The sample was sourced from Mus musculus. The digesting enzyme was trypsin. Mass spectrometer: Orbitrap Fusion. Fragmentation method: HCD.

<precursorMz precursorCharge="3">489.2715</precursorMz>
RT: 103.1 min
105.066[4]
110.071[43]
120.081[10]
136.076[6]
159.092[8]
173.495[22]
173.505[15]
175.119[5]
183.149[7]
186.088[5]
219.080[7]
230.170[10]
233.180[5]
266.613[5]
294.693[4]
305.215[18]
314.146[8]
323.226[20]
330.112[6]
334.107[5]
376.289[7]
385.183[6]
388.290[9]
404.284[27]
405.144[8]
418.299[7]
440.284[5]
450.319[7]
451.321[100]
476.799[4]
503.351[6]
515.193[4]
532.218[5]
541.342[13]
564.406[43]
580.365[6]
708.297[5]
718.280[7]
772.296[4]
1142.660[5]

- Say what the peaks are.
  [(451.32, "y1"), (564.41, "y2"), (186.09, "b2"), (314.15, "b3"), (385.18, "b4"), (532.22, "b5"), (718.28, "b7"), (515.19, "b5-NH3"), (772.30, "b8-NH3"), (334.11, "M[+15.9949]AD internal"), (405.14, "AM[+15.9949]AD internal"), (305.22, "intact tag")]

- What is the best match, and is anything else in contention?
  NAQAM[+15.9949]ADALLK[+304.2071]
How sure: near certain
Competing matches: nothing close

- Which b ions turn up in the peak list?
  b2, b3, b4, b5 and b7.

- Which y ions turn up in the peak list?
  y1 and y2.